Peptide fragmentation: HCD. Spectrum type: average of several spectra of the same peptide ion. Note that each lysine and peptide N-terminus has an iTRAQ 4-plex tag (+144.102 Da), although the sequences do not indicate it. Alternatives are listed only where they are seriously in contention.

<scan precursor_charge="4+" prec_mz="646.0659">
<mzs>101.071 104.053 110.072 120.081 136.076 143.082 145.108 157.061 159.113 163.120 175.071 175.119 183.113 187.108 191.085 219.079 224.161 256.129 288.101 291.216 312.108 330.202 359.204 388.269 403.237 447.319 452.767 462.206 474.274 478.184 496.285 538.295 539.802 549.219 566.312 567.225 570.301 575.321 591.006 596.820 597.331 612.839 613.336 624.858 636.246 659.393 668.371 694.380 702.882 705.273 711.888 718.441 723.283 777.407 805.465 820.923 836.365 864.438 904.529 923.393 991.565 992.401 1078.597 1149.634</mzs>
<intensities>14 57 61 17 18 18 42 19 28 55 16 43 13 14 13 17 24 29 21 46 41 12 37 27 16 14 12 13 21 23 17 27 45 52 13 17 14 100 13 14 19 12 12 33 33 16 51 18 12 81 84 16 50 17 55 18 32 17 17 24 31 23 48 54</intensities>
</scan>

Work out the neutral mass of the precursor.
First m/z − 1.00728, then × 4: 2580.234 Da.

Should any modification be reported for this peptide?
Yes, modified as follows: phosphorylation on S1.

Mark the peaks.
575.321 is y10²⁺, 711.888 is y13²⁺, 104.053 is M immonium, 805.465 is y6, 1149.634 is y10, 549.219 is b4-H2O, 668.371 is y12²⁺, 723.283 is b6-H2O, 1078.597 is y9, 539.802 is y9²⁺, 175.119 is y1, 145.108 is intact tag, 312.108 is b1, 359.204 is y3, 624.858 is y11²⁺, 636.246 is b5-H2O, 836.365 is b7-H2O, 991.565 is y8, 256.129 is int PSA, 159.113 is int SV-CO, 923.393 is b8-H2O, 478.184 is b3-H2O, 157.061 is int SS-H2O, 820.923 is y15²⁺, 567.225 is b4, 904.529 is y7, 496.285 is y8²⁺, 219.079 is int SM, 864.438 is y16²⁺, 777.407 is y14²⁺, 175.071 is int SS, 403.237 is y6²⁺, 187.108 is int SV, 566.312 is y10-H2O²⁺, 191.085 is int SM-CO, 702.882 is y13-H2O²⁺, 452.767 is y7²⁺

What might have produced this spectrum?
S[+79.9663]PSASSLSSMSSVASSVSSKPSR (prob. 0.98)